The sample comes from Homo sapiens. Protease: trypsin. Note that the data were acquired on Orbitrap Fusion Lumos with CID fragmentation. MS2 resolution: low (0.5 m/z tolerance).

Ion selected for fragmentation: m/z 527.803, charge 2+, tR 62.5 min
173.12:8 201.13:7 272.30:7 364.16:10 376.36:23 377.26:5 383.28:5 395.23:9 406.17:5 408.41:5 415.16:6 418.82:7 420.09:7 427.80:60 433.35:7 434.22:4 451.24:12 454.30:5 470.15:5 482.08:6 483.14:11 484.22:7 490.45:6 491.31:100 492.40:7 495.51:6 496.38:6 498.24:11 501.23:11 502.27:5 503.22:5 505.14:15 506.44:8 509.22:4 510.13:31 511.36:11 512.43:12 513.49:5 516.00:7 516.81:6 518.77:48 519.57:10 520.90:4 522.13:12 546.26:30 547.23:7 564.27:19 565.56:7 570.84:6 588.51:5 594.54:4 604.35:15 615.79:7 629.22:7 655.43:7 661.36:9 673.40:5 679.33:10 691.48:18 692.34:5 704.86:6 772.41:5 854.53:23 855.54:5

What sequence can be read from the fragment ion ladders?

Neutral precursor mass: 1053.591 Da, from m/z 527.803 at charge 2+.

y fragments, read from the C-terminus, starting with one water and one proton (19.018):
y1 376.36: +357.34 = K(+229.16)
y2 491.31: +114.95 = D
y3 604.35: +113.04 = L/I
y4 691.48: +87.13 = S
y5 854.53: +163.05 = Y
Step from the last y ion to MH+: 200.07 = perhaps A + E, or L/I + S, or T + V (order unknown)

Stepping through the b ions from the N-terminus, beginning from a proton (1.007):
b2 201.13: +200.12 = perhaps A + E, or L/I + S, or T + V (order unknown)
b3 364.16: +163.03 = Y
b4 451.24: +87.08 = S
b5 564.27: +113.03 = L/I
b6 679.33: +115.06 = D
From the end of the b ladder to the whole peptide (MH+, less water): 357.26 = K(+229.16)

Reading, N- to C-terminus: <gap 200.12>YSLDK(tmt) (unresolved stretches are given as masses). Each L may be isoleucine.

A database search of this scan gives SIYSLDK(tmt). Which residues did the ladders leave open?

SI weighs 200.116, for the gap of 200.12.
The peptide's calculated mass is 1053.591 Da.

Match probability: 0.99
Identified fragments: 491.31 is y2 | 427.80 is y5²⁺ | 518.77 is precursor-H2O²⁺ | 546.26 is b5-H2O | 854.53 is y5 | 376.36 is y1 | 564.27 is b5 | 691.48 is y4 | 604.35 is y3 | 451.24 is b4 | 679.33 is b6 | 364.16 is b3 | 661.36 is b6-H2O | 173.12 is a2 | 547.23 is b5-H2O 13C | 492.40 is y2 13C | 201.13 is b2 | 692.34 is y4 13C | 855.54 is y5 13C | 377.26 is y1 13C | 673.40 is y4-H2O